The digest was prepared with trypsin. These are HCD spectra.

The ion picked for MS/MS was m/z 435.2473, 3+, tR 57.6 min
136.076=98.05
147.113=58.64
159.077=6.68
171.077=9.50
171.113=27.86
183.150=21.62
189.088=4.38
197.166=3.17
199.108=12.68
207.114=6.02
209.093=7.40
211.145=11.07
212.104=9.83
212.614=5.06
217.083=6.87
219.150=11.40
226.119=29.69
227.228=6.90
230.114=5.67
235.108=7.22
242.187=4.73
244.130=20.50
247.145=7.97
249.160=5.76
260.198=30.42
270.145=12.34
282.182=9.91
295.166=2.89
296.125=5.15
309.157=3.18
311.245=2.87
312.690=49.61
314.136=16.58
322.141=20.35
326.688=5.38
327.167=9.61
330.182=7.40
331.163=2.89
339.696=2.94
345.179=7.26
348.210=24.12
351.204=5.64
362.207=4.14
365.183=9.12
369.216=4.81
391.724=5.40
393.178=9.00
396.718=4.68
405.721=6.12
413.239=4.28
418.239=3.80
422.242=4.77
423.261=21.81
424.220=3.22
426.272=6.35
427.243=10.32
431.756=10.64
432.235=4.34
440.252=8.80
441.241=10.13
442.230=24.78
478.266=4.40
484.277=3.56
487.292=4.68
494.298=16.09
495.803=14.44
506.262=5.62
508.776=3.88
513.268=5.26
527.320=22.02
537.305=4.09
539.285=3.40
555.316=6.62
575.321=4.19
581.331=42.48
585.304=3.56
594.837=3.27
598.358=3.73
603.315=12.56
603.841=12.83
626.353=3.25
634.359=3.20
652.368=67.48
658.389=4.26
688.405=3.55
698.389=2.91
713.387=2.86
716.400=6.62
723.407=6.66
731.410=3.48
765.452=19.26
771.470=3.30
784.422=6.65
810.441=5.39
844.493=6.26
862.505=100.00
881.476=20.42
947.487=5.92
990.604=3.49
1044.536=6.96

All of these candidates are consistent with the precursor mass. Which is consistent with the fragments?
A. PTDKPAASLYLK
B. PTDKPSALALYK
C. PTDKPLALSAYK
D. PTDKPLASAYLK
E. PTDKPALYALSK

D, which is PTDKPLASAYLK.

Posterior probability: 0.99
Peak annotations:
862.505  y8
136.076  imm. Y
652.368  b6
147.113  y1
581.331  y5
260.198  y2
171.113  a2
442.230  b4
423.261  y3
183.150  int(PL-CO)
244.130  int(DK)
881.476  b9
322.141  int(SAY)
765.452  y7
314.136  b3
494.298  y4
495.803  y9 2+
603.841  y11 2+
199.108  b2
603.315  int(PLASAY)
270.145  b5 2+
211.145  int(PL)
431.756  y8 2+
441.241  b9 2+
282.182  int(PLA)
212.104  int(ASA-H2O)
327.167  int(TDK-H2O)
393.178  int(ASAY)
440.252  int(PLASA)
345.179  int(TDK)
235.108  int(AY)
1044.536  b10
217.083  int(TD)
159.077  int(AS)
723.407  b7
844.493  y8-H2O
405.721  b8 2+
207.114  int(AY-CO)
230.114  int(ASA)
810.441  b8
326.688  b6 2+
296.125  b3-H2O
212.614  b4-H2O 2+
369.216  y10 3+
242.187  y2-H2O
396.718  b8-H2O 2+
487.292  y9-NH3 2+
189.088  int(TD-CO)
432.235  b9-H2O 2+
362.207  b7 2+
990.604  y9
539.285  b5
594.837  y11-H2O 2+
424.220  b4-H2O
634.359  b6-H2O